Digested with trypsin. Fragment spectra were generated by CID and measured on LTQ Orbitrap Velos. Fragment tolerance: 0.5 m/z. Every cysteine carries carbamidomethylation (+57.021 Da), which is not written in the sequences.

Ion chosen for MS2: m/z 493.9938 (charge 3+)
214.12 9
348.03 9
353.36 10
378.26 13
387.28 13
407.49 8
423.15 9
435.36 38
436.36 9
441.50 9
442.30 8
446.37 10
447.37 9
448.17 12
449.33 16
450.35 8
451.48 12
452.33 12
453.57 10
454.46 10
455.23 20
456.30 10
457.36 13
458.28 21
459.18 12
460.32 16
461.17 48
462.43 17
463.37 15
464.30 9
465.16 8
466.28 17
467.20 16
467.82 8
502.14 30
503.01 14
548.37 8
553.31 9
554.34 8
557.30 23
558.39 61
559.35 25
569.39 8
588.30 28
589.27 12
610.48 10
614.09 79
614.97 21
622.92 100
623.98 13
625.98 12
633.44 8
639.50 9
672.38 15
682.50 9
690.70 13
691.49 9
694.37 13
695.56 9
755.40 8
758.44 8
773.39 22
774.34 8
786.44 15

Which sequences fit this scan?
- VK[+8.0142]QLPLVK[+8.0142]PYLR[+10.0083]: 98%

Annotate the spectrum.
622.92 -> y10++, 558.39 -> y4, 461.17 -> y3, 559.35 -> y4 iso1, 557.30 -> b5-NH3, 786.44 -> b7, 694.37 -> y5

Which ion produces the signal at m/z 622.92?
m/z 622.92 is identified as y10++, representing the last 10 residues (QLPLVKPYLR), charge 2+.